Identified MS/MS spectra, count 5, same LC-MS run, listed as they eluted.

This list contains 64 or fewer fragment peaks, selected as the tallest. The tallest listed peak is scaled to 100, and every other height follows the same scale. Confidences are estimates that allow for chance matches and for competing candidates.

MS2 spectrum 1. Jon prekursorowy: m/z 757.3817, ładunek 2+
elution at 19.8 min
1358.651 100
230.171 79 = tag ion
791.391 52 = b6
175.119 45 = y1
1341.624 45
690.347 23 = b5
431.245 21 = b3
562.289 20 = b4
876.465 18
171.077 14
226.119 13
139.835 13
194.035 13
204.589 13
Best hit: [+229.1629]-GGSMQTVSSQFR - 0.90
Precursor error: -4.6 ppm

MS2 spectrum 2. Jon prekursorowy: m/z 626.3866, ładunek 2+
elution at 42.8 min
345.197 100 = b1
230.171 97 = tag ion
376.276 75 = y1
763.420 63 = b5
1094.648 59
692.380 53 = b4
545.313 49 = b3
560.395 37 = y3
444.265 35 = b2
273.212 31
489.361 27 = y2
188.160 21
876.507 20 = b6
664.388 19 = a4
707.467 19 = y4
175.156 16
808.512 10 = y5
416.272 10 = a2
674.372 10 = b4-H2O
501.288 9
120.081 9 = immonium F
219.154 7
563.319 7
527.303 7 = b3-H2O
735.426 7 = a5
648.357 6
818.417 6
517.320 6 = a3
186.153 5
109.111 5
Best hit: [+229.1629]-DVTFAIK[+229.1629] - 0.99
Precursor error: -4.3 ppm; Species: Danio rerio

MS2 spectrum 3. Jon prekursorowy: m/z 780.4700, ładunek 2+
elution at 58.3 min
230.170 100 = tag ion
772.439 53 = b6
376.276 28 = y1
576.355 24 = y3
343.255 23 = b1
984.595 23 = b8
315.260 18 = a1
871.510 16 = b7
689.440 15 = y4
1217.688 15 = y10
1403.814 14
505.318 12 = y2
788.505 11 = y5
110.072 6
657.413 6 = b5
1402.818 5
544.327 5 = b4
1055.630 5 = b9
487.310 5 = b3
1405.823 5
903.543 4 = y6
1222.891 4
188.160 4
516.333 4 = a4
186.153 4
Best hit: [+229.1629]-ISGGLDVLAEK[+229.1629] - 0.99
Precursor error: -5.2 ppm; Species: Danio rerio

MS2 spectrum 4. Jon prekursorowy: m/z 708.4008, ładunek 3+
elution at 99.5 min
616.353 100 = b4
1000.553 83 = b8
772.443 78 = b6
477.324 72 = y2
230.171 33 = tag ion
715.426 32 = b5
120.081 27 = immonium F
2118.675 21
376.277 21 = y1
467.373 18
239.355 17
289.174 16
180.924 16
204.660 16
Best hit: [+229.1629]-VASEVGLDISFADLTK[+229.1629] - 0.90
Precursor error: -5.7 ppm; Species: Danio rerio

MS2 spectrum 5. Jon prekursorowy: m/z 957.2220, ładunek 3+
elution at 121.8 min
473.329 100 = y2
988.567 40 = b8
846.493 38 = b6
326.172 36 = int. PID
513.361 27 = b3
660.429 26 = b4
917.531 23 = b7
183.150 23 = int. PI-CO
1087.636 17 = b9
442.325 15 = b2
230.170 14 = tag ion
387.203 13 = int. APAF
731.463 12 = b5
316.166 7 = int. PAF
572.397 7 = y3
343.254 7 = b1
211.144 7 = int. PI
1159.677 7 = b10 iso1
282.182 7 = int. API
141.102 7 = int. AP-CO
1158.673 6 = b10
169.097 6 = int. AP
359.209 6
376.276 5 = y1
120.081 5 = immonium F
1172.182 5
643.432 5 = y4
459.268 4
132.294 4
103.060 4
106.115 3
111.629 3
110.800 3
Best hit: [+229.1629]-IVAFADAAVAPIDFPIAPAFAVPK[+229.1629] - 0.99
Precursor error: -4.1 ppm; Species: Danio rerio

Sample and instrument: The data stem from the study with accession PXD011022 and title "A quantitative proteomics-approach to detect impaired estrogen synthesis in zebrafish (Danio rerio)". The material is from Danio rerio. Tissue homogenized in urea/thiourea/CHAPS/TEAB; TCEP reduction, iodoacetamide alkylation, overnight trypsin digestion; TMT-6plex labelling and pooling; nanoLC gradient 5–95% acetonitrile, data-dependent acquisition on Q Exactive. Sample details: material: testis; time: 21 days exposure. Protease for the digest: trypsin. Spectra from Q Exactive.